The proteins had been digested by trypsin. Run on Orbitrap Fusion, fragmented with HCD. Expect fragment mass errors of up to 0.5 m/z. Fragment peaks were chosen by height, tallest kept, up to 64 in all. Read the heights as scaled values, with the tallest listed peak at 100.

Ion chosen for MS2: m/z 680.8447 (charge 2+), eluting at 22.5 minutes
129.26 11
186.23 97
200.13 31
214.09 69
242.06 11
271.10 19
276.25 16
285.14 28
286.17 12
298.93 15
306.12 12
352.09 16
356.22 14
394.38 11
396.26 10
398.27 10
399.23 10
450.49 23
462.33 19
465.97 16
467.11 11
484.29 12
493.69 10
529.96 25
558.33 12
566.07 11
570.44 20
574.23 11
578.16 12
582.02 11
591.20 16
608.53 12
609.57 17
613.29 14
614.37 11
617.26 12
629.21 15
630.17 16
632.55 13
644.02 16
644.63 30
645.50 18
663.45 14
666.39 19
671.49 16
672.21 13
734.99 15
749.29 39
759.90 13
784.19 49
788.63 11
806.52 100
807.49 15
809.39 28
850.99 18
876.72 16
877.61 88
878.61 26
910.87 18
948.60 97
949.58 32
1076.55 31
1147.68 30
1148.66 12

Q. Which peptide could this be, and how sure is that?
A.
  NVAQAAGGTESVTR | secure

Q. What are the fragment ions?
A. 186.23 a2, 214.09 b2, 276.25 y2, 285.14 b3, 396.26 b4-17, 462.33 y4, 484.29 b5, 591.20 y5, 672.21 precursor-18^2, 749.29 y7, 806.52 y8, 807.49 y8+i, 877.61 y9, 878.61 y9+i, 948.60 y10, 949.58 y10+i, 1076.55 y11, 1147.68 y12, 1148.66 y12+i

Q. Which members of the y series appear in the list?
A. y2, y4, y5, y7, y8, y9, y10, y11 and y12.

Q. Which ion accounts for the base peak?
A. The signal at m/z 806.52 is annotated y8: the last 8 residues (GGTESVTR), charge 1+.